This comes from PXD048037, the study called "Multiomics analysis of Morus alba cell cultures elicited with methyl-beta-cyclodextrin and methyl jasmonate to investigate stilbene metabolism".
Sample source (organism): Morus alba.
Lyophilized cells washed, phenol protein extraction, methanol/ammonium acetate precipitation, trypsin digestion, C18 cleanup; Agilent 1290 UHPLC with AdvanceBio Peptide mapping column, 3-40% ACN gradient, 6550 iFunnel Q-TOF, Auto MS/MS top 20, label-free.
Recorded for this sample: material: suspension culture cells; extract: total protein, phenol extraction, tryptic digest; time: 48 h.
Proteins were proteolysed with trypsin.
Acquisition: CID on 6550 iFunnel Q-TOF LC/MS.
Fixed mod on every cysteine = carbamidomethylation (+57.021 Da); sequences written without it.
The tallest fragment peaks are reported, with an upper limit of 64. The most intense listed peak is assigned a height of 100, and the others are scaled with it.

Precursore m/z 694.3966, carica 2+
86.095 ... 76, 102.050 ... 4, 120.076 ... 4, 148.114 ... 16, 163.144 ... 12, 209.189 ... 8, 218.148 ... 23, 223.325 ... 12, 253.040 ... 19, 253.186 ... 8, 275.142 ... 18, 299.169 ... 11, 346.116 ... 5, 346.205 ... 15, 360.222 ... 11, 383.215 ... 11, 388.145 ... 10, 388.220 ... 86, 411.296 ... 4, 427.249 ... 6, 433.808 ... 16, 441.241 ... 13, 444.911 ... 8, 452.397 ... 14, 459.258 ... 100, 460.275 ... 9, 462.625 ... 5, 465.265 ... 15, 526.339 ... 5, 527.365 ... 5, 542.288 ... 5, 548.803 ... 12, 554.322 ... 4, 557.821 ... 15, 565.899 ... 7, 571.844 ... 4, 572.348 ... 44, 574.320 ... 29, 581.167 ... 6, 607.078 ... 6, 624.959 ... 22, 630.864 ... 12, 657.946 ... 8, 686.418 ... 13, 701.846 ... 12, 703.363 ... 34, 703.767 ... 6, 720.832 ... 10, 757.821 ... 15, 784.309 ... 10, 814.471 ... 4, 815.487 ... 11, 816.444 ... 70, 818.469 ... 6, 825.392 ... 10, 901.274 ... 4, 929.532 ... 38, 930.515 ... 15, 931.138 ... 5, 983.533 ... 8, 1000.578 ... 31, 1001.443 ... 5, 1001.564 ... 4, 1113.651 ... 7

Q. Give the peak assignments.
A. 218.148 = y2+, 346.205 = y3+, 574.320 = y5+, 703.363 = y6+, 816.444 = y7+, 929.532 = y8+, 465.265 = y8++, 1000.578 = y9+, 1113.651 = y10+, 630.864 = y11++, 275.142 = b2+, 388.220 = b3+, 459.258 = b4+, 572.348 = b5+, 814.471 = b7+, 983.533 = y9-NH3+, 441.241 = b4-H2O+, 360.222 = a3+, 411.296 = int LAII, 86.095 = imm. L/I

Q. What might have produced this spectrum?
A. [+27.9949]-VFLAIIEDLQAK - 90%

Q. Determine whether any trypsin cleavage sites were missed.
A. None present.